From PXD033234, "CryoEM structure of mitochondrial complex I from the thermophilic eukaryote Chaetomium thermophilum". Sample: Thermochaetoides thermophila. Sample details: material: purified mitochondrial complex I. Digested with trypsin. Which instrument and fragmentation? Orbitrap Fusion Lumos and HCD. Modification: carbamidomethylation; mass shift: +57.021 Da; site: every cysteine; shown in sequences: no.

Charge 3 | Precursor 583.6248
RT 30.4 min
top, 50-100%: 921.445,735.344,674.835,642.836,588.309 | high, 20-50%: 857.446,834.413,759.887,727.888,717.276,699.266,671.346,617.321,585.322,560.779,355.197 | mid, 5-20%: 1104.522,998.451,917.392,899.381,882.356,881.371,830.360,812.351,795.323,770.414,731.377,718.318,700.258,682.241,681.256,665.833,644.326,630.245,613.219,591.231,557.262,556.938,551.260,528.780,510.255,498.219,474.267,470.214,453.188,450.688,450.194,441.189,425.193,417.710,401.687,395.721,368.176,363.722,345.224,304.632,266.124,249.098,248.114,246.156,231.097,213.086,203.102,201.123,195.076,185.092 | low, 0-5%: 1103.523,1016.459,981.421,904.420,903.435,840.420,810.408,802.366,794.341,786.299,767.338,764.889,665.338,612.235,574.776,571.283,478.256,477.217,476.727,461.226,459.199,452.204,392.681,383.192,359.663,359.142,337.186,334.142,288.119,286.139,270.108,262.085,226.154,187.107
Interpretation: ETGIDLTNDRM(ox)AIQR
Estimated confidence: very strong
PTMs: oxidation on M11
Molecular formula: C70H121N23O27S
Calculated mass: 1747.8523 Da
Explained intensity: 32%
Bonds covered: 8 of 14
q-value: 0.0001
From protein: Iron-sulfur cluster biogenesis chaperone, mitochondrial (CTHT_0033740, G0S5V3)
Protein positions: 281-295
Ions assigned: 395.721 (y6^2+) | 510.255 (y8^2+) | 560.779 (y9^2+) | 617.321 (y10^2+) | 674.835 (y11^2+) | 731.377 (y12^2+) | 759.887 (y13^2+) | 810.408 (y14^2+) | 231.097 (b2) | 288.119 (b3) | 363.722 (y6-64^2+) | 478.256 (y8-64^2+) | 1103.523 (y9-17) | 528.780 (y9-64^2+) | 585.322 (y10-64^2+) | 642.836 (y11-64^2+) | 665.833 (y11-18^2+) | 727.888 (y13-64^2+) | 213.086 (b2-18) | 270.108 (b3-18) | 383.192 (b4-18) | 498.219 (b5-18) | 203.102 (a2) | 286.139 (int(GID)) | 1104.522 (y9-17 iso1)
Likely also present: QHGFCSISVM(ox)NEVAR (3+), giving 246.156 (y2) | 266.124 (b2) | 345.224 (y3) | 470.214 (b4) | 474.267 (y4) | 588.309 (y5) | 630.245 (b5) | 717.276 (b6) | 735.344 (y6) | 830.360 (b7) | 834.413 (y7) | 917.392 (b8) | 921.445 (y8) | 1016.459 (b9)